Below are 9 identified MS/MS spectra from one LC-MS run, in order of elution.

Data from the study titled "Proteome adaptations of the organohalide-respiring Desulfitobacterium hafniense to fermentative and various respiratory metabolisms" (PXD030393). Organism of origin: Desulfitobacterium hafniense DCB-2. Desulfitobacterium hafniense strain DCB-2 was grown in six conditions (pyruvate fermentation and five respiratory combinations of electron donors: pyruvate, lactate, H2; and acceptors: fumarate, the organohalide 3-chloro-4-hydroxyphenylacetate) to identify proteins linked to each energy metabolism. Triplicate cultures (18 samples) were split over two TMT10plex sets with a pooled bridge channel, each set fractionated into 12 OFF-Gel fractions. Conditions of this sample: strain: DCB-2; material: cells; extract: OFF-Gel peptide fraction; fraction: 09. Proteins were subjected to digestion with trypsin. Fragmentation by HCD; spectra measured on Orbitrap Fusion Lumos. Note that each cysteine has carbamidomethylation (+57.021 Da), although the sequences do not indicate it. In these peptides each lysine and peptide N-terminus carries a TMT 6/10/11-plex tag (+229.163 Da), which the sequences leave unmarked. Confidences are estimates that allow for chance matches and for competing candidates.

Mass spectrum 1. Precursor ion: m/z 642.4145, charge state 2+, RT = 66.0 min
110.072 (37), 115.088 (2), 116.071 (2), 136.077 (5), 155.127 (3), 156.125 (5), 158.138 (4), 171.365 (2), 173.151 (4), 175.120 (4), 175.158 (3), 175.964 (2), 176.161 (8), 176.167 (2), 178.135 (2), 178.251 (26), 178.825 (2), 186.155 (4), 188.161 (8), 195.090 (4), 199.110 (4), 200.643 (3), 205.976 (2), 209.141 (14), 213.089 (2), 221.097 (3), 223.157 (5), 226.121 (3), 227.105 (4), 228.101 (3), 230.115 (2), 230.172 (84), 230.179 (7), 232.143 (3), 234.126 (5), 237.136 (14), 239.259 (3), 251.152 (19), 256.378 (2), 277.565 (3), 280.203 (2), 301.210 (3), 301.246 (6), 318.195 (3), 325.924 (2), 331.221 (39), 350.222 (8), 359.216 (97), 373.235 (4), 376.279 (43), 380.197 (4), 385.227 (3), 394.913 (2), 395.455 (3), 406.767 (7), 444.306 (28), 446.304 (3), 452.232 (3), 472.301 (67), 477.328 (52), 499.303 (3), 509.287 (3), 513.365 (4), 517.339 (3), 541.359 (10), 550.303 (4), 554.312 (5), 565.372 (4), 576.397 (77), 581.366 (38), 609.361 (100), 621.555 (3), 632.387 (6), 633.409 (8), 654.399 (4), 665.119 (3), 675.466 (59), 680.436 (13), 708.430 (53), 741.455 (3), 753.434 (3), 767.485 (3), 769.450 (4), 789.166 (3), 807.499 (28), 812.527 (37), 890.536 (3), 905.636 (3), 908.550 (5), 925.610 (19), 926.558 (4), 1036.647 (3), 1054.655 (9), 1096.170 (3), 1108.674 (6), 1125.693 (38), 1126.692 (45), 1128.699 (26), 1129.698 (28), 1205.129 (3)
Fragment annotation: imm. H at 110.072 | int HV-CO at 209.141 | int LH-CO at 223.157 | whole tag at 230.172 | int HV at 237.136 | int LH at 251.152 | a1 at 331.221 | int LHV at 350.222 | b1 at 359.216 | y1 at 376.279 | y5++ at 406.767 | a2 at 444.306 | b2 at 472.301 | y2 at 477.328 | y3 at 576.397 | a3 at 581.366 | b3 at 609.361 | precursor-H2O++ at 633.409 | y4 at 675.466 | a4 at 680.436 | b4 at 708.430 | b5 at 807.499 | y5 at 812.527 | b6-H2O at 890.536 | b6 at 908.550 | y6 at 925.610
First choice: ELHVVTK - secure

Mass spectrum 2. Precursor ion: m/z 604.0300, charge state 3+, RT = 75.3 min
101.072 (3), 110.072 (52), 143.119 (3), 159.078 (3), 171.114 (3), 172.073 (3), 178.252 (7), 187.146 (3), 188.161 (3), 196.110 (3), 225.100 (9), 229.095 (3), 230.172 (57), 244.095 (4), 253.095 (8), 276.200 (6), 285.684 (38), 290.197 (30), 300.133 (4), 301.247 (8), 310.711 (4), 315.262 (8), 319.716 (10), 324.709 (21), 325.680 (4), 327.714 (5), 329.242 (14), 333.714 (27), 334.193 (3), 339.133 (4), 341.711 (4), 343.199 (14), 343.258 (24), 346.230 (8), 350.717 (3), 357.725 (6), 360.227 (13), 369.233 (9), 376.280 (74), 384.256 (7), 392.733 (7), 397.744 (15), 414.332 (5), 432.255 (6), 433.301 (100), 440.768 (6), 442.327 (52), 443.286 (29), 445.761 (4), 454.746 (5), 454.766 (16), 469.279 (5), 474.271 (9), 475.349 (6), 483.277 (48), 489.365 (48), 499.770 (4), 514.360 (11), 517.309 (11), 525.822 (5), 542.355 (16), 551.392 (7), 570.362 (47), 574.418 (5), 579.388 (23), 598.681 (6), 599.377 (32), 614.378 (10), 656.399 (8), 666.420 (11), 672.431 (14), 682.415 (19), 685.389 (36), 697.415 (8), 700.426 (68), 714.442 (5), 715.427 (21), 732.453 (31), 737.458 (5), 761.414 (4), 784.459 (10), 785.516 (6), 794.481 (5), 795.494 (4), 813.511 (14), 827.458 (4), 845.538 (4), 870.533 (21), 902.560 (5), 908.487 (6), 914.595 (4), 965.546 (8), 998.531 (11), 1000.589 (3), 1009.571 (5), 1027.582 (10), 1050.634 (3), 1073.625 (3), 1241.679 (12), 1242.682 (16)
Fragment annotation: imm. Q at 101.072 | imm. H at 110.072 | int GL-CO at 143.119 | int SA at 159.078 | int GL at 171.114 | int GN at 172.073 | int HS at 225.100 | int GNG at 229.095 | whole tag at 230.172 | int QD at 244.095 | b3++ at 290.197 | int AGNG at 300.133 | a1 at 315.262 | b4-H2O++ at 324.709 | b4++ at 333.714 | b1 at 343.258 | y4-H2O++ at 357.725 | b5-H2O++ at 360.227 | b5++ at 369.233 | y1 at 376.280 | b6++ at 397.744 | a2 at 414.332 | b2 at 442.327 | b7-H2O++ at 445.761 | b7++ at 454.766 | b8-H2O++ at 474.271 | b8++ at 483.277 | y2 at 489.365 | a3 at 551.392 | b3 at 579.388 | b4 at 666.420 | y4-H2O at 714.442 | y4-NH3 at 715.427 | y4 at 732.453 | b5 at 737.458 | b6 at 794.481 | y5 at 845.538 | y6 at 902.560 | b8 at 965.546 | y8 at 1073.625
First choice: LVHSAGNGLQDIK - secure

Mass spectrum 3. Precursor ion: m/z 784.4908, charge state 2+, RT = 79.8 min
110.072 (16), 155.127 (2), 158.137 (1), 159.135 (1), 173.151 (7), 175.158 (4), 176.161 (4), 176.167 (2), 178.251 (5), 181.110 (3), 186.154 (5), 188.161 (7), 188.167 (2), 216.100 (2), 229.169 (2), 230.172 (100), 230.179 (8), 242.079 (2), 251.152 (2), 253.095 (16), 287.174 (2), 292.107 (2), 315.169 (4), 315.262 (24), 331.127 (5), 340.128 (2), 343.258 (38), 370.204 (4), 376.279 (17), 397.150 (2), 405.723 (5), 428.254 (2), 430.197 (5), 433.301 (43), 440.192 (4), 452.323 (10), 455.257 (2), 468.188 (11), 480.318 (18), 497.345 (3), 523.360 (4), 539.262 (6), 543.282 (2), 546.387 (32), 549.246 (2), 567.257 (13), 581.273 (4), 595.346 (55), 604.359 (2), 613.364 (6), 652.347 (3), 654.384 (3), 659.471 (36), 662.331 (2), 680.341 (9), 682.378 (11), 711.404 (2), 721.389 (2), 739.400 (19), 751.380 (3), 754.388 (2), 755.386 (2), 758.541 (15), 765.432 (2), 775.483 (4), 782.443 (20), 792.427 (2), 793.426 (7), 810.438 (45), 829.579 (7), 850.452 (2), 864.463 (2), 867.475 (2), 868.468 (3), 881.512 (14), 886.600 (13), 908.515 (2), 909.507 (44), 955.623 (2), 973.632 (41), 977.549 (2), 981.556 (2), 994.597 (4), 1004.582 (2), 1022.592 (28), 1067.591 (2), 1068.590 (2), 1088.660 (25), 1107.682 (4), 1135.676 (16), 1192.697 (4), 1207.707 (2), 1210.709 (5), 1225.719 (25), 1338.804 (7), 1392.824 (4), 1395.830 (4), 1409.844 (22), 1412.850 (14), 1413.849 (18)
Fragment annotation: imm. H at 110.072 | int SGA at 216.100 | whole tag at 230.172 | int HD at 253.095 | int SGAV at 315.169 | a1 at 315.262 | int DSGA at 331.127 | int HDS at 340.128 | b1 at 343.258 | b5++ at 370.204 | y1 at 376.279 | int HDSG at 397.150 | b6++ at 405.723 | y2 at 433.301 | a2 at 452.323 | b7++ at 455.257 | b2 at 480.318 | y3 at 546.387 | b3 at 595.346 | y10-H2O++ at 604.359 | y10++ at 613.364 | a4 at 654.384 | y4 at 659.471 | b4 at 682.378 | a5 at 711.404 | b5-H2O at 721.389 | b5 at 739.400 | y5 at 758.541 | precursor-H2O++ at 775.483 | a6 at 782.443 | b6-H2O at 792.427 | b6 at 810.438 | y6 at 829.579 | a7 at 881.512 | y7 at 886.600 | b7 at 909.507 | y8-H2O at 955.623 | y8 at 973.632 | a8 at 994.597 | b8-H2O at 1004.582 | b8 at 1022.592 | y9 at 1088.660 | a9 at 1107.682 | b9 at 1135.676 | b10 at 1192.697 | y10-H2O at 1207.707 | y10 at 1225.719
First choice: LHDSGAVLLGK - secure

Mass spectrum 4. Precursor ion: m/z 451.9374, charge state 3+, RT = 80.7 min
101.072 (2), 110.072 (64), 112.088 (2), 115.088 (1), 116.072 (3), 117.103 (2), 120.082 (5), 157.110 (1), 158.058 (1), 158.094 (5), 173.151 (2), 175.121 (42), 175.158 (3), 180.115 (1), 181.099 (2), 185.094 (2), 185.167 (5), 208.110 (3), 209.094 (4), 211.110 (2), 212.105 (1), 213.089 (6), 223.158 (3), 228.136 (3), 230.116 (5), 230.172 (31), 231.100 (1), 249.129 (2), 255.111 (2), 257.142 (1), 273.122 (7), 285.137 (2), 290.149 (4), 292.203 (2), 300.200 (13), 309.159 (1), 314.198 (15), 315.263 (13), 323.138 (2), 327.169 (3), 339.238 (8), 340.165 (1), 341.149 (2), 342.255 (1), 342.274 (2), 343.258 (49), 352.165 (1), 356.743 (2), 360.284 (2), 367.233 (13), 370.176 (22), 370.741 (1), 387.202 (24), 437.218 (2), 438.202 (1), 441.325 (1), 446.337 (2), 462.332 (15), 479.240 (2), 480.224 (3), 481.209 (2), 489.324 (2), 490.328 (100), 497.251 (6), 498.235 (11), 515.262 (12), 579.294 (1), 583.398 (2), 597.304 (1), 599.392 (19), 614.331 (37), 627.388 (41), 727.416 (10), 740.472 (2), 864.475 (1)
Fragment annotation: imm. Q at 101.072 | imm. H at 110.072 | imm. R-NH3 at 112.088 | imm. F at 120.082 | y1-H2O at 157.110 | y1-NH3 at 158.094 | y1 at 175.121 | int PD-CO at 185.094 | int PD at 213.089 | int VQ at 228.136 | whole tag at 230.172 | y4-H2O++ at 249.129 | int FH-CO at 257.142 | y2-NH3 at 273.122 | int FH at 285.137 | y2 at 290.149 | b3++ at 314.198 | a1 at 315.263 | int QPD at 341.149 | b1 at 343.258 | y3-NH3 at 370.176 | b4++ at 370.741 | y3 at 387.202 | a2 at 462.332 | b2 at 490.328 | y4-H2O at 497.251 | y4-NH3 at 498.235 | y4 at 515.262 | y5-NH3 at 597.304 | a3 at 599.392 | y5 at 614.331 | b3 at 627.388 | y6 at 727.416 | b4 at 740.472 | y7 at 864.475
First choice: LFHIVQPDR - secure

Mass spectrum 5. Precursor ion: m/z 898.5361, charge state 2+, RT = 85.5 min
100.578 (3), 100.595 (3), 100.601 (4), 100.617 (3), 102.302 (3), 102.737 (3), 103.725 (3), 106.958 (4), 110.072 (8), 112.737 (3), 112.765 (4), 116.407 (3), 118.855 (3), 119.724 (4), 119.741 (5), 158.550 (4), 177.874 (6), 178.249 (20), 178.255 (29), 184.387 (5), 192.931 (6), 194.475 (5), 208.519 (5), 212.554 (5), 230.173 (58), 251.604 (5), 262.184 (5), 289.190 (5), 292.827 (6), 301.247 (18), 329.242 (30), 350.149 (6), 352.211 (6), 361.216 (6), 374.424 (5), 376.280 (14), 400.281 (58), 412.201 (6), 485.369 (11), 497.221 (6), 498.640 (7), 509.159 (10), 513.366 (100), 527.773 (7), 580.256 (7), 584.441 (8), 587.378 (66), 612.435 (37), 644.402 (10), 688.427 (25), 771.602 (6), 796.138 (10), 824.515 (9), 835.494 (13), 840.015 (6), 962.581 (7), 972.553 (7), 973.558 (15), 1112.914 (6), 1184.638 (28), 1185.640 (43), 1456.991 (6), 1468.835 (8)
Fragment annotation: imm. H at 110.072 | whole tag at 230.173 | a1 at 301.247 | b1 at 329.242 | int PDH at 350.149 | y1 at 376.280 | b2 at 400.281 | a3 at 485.369 | int PDHF at 497.221 | b3 at 513.366 | a4 at 584.441 | y3 at 587.378 | b4 at 612.435 | y4 at 688.427 | b6 at 824.515 | y5 at 835.494 | y6 at 972.553 | y8 at 1184.638
First choice: VALVPDHFTPNK - secure

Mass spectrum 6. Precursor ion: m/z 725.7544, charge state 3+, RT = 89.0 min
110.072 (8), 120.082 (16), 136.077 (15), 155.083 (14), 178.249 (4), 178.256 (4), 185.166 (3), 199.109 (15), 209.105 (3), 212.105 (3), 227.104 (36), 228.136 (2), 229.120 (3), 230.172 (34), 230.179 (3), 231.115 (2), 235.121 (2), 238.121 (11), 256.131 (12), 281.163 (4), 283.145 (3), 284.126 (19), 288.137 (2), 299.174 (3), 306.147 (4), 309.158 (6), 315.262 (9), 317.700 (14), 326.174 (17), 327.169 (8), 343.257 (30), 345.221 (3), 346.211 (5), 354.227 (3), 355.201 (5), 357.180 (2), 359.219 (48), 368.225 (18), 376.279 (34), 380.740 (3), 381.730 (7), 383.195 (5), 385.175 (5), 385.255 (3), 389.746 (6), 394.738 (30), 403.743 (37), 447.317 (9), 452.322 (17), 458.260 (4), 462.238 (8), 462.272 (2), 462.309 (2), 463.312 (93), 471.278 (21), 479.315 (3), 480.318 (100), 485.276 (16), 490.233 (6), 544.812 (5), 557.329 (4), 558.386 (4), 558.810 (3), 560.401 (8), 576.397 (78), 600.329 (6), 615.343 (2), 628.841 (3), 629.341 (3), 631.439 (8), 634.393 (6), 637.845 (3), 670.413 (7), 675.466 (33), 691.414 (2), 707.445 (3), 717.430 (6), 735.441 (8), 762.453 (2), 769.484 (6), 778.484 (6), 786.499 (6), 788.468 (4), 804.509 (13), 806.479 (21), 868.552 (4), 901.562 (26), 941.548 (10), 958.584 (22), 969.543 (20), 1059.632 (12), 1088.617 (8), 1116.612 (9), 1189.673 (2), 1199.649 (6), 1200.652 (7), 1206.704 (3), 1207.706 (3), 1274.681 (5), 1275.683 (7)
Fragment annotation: imm. H at 110.072 | imm. F at 120.082 | imm. Y at 136.077 | int PG at 155.083 | int PE-CO at 199.109 | int PE at 227.104 | int EV at 229.120 | whole tag at 230.172 | int HP at 235.121 | int PGT-H2O at 238.121 | int PGT at 256.131 | int GPE at 284.126 | int FTG-H2O at 288.137 | int FTG at 306.147 | a1 at 315.262 | b4++ at 317.700 | int PEV at 326.174 | int PGTA at 327.169 | b1 at 343.257 | b5-H2O++ at 359.219 | b5++ at 368.225 | y1 at 376.279 | int GPEV at 383.195 | int TGPE at 385.175 | b6-H2O++ at 394.738 | b6++ at 403.743 | a2 at 452.322 | b2-H2O at 462.309 | y2 at 463.312 | y7-NH3++ at 471.278 | b2 at 480.318 | b7++ at 485.276 | int PGTAY at 490.233 | y3-H2O at 558.386 | b8++ at 558.810 | y3 at 576.397 | b9-H2O++ at 600.329 | b10-H2O++ at 628.841 | b10-H2O++ M+1 at 629.341 | b4 at 634.393 | b10++ at 637.845 | y4 at 675.466 | a5 at 707.445 | b5-H2O at 717.430 | b5 at 735.441 | a6 at 778.484 | y5-H2O at 786.499 | b6-H2O at 788.468 | y5 at 804.509 | b6 at 806.479 | y6 at 901.562 | a7 at 941.548 | y7 at 958.584 | b7 at 969.543 | y8 at 1059.632 | a8 at 1088.617 | b8 at 1116.612 | y9-NH3 at 1189.673 | b9-H2O at 1199.649 | b9-H2O M+1 at 1200.652 | y9 at 1206.704 | y9 M+1 at 1207.706 | b10 at 1274.681 | b10 M+1 at 1275.683
First choice: LHPGTAYFTGPEVISK - secure

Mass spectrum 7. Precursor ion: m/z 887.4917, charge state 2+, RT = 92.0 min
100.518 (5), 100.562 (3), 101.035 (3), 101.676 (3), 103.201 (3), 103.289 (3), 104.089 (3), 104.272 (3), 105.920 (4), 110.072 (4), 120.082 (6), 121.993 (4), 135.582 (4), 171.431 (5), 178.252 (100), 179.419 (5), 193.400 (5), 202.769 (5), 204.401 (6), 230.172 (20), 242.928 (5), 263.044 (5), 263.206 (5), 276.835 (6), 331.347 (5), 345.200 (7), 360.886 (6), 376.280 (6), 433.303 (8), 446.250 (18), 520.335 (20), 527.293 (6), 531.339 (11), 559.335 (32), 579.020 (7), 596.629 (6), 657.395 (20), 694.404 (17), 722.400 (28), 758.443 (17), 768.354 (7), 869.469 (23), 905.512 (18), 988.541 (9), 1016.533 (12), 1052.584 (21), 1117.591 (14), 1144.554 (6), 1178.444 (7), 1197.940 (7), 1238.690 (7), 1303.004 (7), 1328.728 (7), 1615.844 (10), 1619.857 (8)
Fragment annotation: imm. H at 110.072 | imm. F at 120.082 | whole tag at 230.172 | b1 at 345.200 | y1 at 376.280 | y2 at 433.303 | b2 at 446.250 | y3 at 520.335 | a3 at 531.339 | b3 at 559.335 | y4 at 657.395 | a4 at 694.404 | b4 at 722.400 | y5 at 758.443 | b5 at 869.469 | y6 at 905.512 | a6 at 988.541 | b6 at 1016.533 | y7 at 1052.584 | b7 at 1117.591 | y9 at 1328.728
First choice: DTLYFFTHSGK - secure

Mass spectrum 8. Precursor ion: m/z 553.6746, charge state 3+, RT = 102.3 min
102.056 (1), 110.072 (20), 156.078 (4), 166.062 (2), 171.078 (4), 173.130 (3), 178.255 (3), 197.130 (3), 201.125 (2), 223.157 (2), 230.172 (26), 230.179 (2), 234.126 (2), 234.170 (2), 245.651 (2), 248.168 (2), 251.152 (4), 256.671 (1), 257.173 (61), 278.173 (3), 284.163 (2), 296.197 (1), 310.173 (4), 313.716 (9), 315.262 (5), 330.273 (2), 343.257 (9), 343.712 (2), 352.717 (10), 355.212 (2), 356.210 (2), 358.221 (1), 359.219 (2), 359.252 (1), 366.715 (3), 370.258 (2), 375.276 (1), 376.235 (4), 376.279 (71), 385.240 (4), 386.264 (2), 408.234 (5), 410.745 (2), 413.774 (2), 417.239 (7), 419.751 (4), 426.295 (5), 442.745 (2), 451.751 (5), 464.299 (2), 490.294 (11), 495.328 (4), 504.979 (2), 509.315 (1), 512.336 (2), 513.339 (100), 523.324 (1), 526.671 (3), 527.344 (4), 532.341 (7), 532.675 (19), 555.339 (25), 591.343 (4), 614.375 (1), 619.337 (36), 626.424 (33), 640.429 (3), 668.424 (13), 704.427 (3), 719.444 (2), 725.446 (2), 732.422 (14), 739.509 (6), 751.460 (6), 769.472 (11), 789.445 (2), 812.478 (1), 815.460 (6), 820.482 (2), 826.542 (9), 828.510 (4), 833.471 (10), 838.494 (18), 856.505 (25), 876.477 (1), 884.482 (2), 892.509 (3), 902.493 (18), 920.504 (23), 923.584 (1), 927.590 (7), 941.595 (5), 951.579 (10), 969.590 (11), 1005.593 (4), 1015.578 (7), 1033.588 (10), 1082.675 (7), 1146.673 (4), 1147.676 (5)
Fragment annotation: imm. E at 102.056 | imm. H at 110.072 | int SL-CO at 173.130 | int SL at 201.125 | int LH-CO at 223.157 | whole tag at 230.172 | int LH at 251.152 | y2++ at 257.173 | y3++ at 313.716 | a1 at 315.262 | b1 at 343.257 | y1-NH3 at 359.252 | y4++ at 370.258 | y1 at 376.279 | y5++ at 413.774 | b2-CH4SO at 426.295 | y6++ at 464.299 | b2 at 490.294 | y2-H2O at 495.328 | y2 at 513.339 | precursor-CH4SO+++ at 532.341 | b3-CH4SO at 555.339 | a3 at 591.343 | b3 at 619.337 | y3 at 626.424 | b4-CH4SO at 668.424 | a4 at 704.427 | b4 at 732.422 | y4 at 739.509 | b5-CH4SO at 769.472 | b5-H2O at 815.460 | y5 at 826.542 | b5 at 833.471 | b6-CH4SO at 856.505 | a6 at 892.509 | b6-H2O at 902.493 | b6 at 920.504 | y6 at 927.590 | b7-CH4SO at 969.590 | a7 at 1005.593 | b7-H2O at 1015.578 | b7 at 1033.588 | b8-CH4SO at 1082.675 | b8 at 1146.673 | b8 M+1 at 1147.676
First choice: LM[+15.9949]EITSLLHK - secure

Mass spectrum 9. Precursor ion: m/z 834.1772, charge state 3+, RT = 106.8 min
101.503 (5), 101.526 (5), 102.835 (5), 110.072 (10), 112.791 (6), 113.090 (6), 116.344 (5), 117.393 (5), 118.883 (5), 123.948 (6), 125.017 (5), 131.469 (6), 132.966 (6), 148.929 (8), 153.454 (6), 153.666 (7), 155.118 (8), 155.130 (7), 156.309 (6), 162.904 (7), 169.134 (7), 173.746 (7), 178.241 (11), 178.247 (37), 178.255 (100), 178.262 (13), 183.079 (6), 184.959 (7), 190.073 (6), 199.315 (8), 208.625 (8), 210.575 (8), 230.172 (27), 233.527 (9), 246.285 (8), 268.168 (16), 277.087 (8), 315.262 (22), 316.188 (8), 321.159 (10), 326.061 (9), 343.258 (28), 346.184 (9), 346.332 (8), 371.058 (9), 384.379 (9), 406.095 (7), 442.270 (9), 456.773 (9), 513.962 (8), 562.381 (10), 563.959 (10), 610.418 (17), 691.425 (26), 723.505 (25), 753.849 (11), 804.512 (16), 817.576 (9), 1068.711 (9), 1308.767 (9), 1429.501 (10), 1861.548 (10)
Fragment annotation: imm. H at 110.072 | whole tag at 230.172 | int PVA at 268.168 | a1 at 315.262 | int TTL at 316.188 | b1 at 343.258 | y3 at 562.381 | b4 at 610.418 | y4 at 691.425 | b5 at 723.505 | y5 at 804.512 | y10 at 1308.767
First choice: IPVALPGTTLPNGVHIEVSK - probable